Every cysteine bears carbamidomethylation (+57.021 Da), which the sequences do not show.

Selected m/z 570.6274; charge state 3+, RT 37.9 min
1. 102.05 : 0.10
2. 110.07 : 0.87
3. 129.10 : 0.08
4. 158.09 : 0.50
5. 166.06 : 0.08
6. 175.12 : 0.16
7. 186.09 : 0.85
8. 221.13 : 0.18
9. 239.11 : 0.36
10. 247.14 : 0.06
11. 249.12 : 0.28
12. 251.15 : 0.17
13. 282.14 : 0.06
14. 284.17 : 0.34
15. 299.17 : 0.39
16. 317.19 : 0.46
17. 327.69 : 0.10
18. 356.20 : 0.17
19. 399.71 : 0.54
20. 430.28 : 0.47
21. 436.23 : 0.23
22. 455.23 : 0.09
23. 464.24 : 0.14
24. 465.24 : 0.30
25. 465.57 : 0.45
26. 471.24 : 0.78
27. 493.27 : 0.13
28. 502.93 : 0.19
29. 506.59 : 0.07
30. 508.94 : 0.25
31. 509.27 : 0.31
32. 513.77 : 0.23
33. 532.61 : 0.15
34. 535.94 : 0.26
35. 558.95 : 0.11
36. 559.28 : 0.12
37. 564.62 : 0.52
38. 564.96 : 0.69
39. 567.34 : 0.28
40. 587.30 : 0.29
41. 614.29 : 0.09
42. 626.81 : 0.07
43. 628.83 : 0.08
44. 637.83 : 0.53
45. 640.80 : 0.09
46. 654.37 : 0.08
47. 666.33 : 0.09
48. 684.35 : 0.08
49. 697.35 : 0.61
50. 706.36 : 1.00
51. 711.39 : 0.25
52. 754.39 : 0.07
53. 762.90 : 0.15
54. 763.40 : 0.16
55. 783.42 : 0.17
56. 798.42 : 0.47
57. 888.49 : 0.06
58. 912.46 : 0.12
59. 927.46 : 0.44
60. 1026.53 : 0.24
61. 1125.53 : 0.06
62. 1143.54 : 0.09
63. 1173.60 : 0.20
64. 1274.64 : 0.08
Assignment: NAIHTFVQ[Deamidated]SGSHLAAR (confidence 99%)
Formula: C74H116N24O23
Calculated monoisotopic mass: 1708.8645 Da
Mass error: -2.4 ppm
Bond coverage: 14 of 15
Source protein: Catalase (CAT, P04040)
Location: 507-522
Measured neutral mass: 1708.860 Da
Annotated peaks: 110.07 = imm(H), 158.09 = a2, 175.12 = y1, 186.09 = b2, 221.13 = internal TF-CO, 239.11 = internal HT, 247.14 = internal FV, 249.12 = internal TF, 251.15 = internal IH, 282.14 = b3-NH3, 284.17 = y5(2+), 299.17 = b3, 317.19 = y3, 327.69 = y6(2+), 356.20 = y7(2+), 399.71 = y8(2+), 430.28 = y4, 436.23 = b4, 455.23 = y9-H2O(2+), 464.24 = y9(2+), 471.24 = y13(3+), 508.94 = y14(3+), 509.27 = y14(3+) isotope, 513.77 = y10(2+), 532.61 = y15(3+), 564.62 = prec-H2O(3+), 564.96 = prec-NH3(3+), 567.34 = y5, 587.30 = y11(2+), 628.83 = y12-H2O(2+), 637.83 = y12(2+), 640.80 = b12(2+), 654.37 = y6, 666.33 = b6-H2O, 684.35 = b6, 697.35 = b13(2+), 706.36 = y13(2+), 711.39 = y7, 754.39 = y14-NH3(2+), 762.90 = y14(2+), 763.40 = y14(2+) isotope, 783.42 = b7, 798.42 = y8, 912.46 = b8, 927.46 = y9, 1026.53 = y10, 1125.53 = b11-H2O, 1143.54 = b11, 1173.60 = y11, 1274.64 = y12

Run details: Source organism: Homo sapiens. The sample: clinical group: histologically normal; time: adult; material: liver; extract: basic reversed-phase peptide fractionation; method: basic reversed-phase fractionation, LTQ Orbitrap Velos; fraction: 21. The protein sample was treated with trypsin for digestion. The method of fragmentation was HCD.